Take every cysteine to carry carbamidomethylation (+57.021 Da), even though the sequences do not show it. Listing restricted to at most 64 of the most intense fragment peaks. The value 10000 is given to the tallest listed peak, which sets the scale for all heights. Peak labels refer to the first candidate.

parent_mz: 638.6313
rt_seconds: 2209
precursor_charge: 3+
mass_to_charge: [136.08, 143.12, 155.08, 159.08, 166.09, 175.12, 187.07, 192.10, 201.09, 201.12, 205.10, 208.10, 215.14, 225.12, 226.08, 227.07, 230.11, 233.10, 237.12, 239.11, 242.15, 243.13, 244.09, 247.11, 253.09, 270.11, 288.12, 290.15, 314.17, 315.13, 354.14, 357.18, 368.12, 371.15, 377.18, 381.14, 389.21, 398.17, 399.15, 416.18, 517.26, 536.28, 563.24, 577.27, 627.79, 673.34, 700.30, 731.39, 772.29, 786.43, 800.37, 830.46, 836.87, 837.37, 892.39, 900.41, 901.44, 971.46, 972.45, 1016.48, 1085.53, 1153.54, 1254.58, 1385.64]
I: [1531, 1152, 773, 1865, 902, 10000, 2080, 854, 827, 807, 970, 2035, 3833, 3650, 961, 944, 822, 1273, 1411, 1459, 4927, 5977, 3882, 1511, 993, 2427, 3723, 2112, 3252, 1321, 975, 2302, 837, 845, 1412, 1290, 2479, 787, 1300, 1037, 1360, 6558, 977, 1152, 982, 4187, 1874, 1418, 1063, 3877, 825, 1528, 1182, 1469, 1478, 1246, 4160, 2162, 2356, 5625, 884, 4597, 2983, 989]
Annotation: {"y1 +R": 175.12, "y2 +D": 290.15, "y3 +V": 389.21, "y4 +F": 536.28, "y5 +H": 673.34, "y6 +L": 786.43, "y8 +DD": 1016.48, "y9 +H": 1153.54, "y9(2+)": 577.27, "y10 +T": 1254.58, "y10(2+)": 627.79, "y11 +M": 1385.64, "y14(2+) +DAT": 836.87, "b2 +IQ": 242.15, "b3 +D": 357.18, "y15-NH3(2+)": 892.39, "b2-NH3": 225.12, "DA-CO internal": 159.08, "DA internal": 187.07, "TM-CO internal": 205.10, "TM internal": 233.10, "TH internal": 239.11, "QD internal": 244.09, "HD internal": 253.09, "DAT-H2O internal": 270.11, "DAT internal": 288.12, "QDA internal": 315.13, "THD internal": 354.14, "HDD internal": 368.12, "QDAT internal": 416.18, "y14(2+) isotope": 837.37}
Candidate: IQDATMTHDDLHFVDR
Estimated confidence: almost certain
Modifications: none
Monoisotopic mass: 1912.8738 Da
Mass error: -0.9 ppm
Bond coverage: 12 of 15
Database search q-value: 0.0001
Protein: Chromosome partition protein MukF (mukF, Q8XDG2)
Residues the ladder does not order: I1-Q2, A4-T5
Probably co-isolated: IEAVTGEGAIATVHADSDR, charge 3, m/z 637.99; its peaks: b2 243.13, b3 314.17, y3 377.18, y5 563.24, y6 700.30, y8 900.41, y9 971.46

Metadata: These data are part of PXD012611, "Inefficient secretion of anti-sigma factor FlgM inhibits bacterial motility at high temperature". The sample was taken from Escherichia coli. enzyme=trypsin. Note that the instrument was Q Exactive.